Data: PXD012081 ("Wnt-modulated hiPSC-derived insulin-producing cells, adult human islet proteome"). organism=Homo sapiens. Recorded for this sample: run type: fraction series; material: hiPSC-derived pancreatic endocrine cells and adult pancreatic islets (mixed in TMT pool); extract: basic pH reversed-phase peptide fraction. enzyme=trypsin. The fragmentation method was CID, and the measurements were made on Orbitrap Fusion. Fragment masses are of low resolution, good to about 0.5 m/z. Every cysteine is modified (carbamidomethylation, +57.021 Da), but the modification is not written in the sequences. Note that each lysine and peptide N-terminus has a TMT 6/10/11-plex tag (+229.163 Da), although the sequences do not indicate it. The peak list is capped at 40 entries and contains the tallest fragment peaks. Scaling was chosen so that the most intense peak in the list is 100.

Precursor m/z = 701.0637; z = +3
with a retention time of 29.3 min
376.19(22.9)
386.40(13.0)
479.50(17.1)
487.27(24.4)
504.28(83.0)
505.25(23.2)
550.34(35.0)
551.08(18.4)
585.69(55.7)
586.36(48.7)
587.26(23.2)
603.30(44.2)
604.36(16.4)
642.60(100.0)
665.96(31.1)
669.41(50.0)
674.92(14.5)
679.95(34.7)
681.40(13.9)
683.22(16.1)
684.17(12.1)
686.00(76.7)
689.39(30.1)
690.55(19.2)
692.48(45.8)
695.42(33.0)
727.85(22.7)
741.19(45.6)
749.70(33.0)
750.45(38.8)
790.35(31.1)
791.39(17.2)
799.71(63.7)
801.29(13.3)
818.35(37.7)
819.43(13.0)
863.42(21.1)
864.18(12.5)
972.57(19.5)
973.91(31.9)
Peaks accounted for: 376.19 [y1], 504.28 [y2], 603.30 [y3], 818.35 [y5], 665.96 [y11++], 386.40 [b4++], 479.50 [b6++], 550.34 [b8++], 585.69 [b9++], 642.60 [b10++], 749.70 [b12++], 799.71 [b13++], 487.27 [y2-NH3], 863.42 [b14++ or y14-H2O++], 505.25 [y2 isotope], 604.36 [y3 isotope], 819.43 [y5 isotope]
Proposed sequence: QRQEGEAAALNTVQK
Estimated confidence: 99%
Other possibilities: none found
Formula: C83[13C]8H155N25[15N]2O29 | Explained intensity: 49% | Backbone bonds with an ion: 8 of 14 | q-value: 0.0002 | Source protein: Rootletin (CROCC, Q5TZA2) | Order taken from the database: Q1-E4, G5-E6, N11-T12